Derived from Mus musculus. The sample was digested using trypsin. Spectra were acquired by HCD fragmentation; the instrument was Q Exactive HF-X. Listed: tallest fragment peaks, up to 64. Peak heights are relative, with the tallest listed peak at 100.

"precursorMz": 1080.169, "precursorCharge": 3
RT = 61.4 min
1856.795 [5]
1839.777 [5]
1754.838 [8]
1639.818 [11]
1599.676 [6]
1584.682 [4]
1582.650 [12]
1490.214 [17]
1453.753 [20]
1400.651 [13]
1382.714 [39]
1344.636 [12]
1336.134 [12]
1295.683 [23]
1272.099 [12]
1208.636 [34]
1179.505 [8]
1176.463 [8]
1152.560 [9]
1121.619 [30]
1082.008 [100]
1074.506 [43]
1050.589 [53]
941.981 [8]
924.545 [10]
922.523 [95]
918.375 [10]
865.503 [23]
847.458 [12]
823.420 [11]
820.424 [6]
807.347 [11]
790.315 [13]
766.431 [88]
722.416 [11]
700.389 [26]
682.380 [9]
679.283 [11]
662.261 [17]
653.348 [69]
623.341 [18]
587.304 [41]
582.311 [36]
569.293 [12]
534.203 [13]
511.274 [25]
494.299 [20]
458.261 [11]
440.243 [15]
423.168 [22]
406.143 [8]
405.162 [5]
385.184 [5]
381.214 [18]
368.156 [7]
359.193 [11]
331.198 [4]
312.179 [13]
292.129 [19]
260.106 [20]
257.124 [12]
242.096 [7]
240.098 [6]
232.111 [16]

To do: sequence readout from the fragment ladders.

Since the precursor at m/z 1080.169 has charge 3+, its neutral mass is 3237.485 Da.

Reading the y ions from the C-terminus, with water plus a proton (19.018) as the start:
y2 312.179: +293.161 = a mass that would fit H + R
y3 440.243: +128.064 = Q
y4 511.274: +71.031 = A
y5 582.311: +71.037 = A
y6 653.348: +71.037 = A
y7 766.431: +113.083 = L/I
y8 865.503: +99.072 = V
y9 922.523: +57.020 = G
y10 1050.589: +128.066 = Q
y11 1121.619: +71.030 = A
y13 1295.683: +174.064 = a mass that would fit A + C, or S + S
y14 1382.714: +87.031 = S
y15 1453.753: +71.039 = A
y16 1639.818: +186.065 = W
Remaining mass between the last y ion and MH+: 1598.67 = an unassigned stretch

b ladder (N-terminus first), start = proton (1.007):
b2 260.106: +259.099 = a mass that would fit C + R, or M + Q
b3 423.168: +163.062 = Y
b5 679.283: +256.115 = a gap consistent with Q + Q
b6 807.347: +128.064 = Q
b(n) 1599.676: +792.329 = an unassigned stretch
b(n) 1856.795: +257.119 = a mass that would fit A + W, or E + K, or E + Q

What the steps support is <259.099>Y<256.115>Q<792.329>WAS<174.064>AQGVLAAAQ<293.161>; they leave the rest open. L is written for L/I.

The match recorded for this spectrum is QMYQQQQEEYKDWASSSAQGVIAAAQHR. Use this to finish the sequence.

QM weighs 259.099, for the gap of 259.099.
QQ weighs 256.117, for the gap of 256.115.
QEEYKD weighs 792.329, for the gap of 792.329.
SS weighs 174.064, for the gap of 174.064.
HR weighs 293.160, for the gap of 293.161.
The peptide's calculated mass is 3237.490 Da.

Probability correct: 0.99
Identified fragments: 922.523 -> y9, 766.431 -> y7, 653.348 -> y6, 1050.589 -> y10, 1074.506 -> precursor-NH3^3, 1382.714 -> y14, 582.311 -> y5, 1121.619 -> y11, 511.274 -> y4, 865.503 -> y8, 1295.683 -> y13, 423.168 -> b3, 260.106 -> b2, 1453.753 -> y15, 292.129 -> int YQ, 1490.214 -> y26^2, 662.261 -> b5-NH3, 232.111 -> a2, 440.243 -> y3, 534.203 -> b4-NH3, 790.315 -> b6-NH3, 312.179 -> y2, 1344.636 -> y24^2, 1582.650 -> b12-NH3, 1272.099 -> y23-NH3^2, 1336.134 -> y24-NH3^2, 257.124 -> int QQ, 679.283 -> b5, 1639.818 -> y16, 807.347 -> b6, 918.375 -> b7-NH3, 1152.560 -> y21^2, 941.981 -> y18^2, 1176.463 -> b9-NH3, 406.143 -> b3-NH3, 242.096 -> b2-H2O, 820.424 -> y16^2, 1599.676 -> b12, 385.184 -> int QQQ, 1839.777 -> b14-NH3, 1856.795 -> b14, 405.162 -> b3-H2O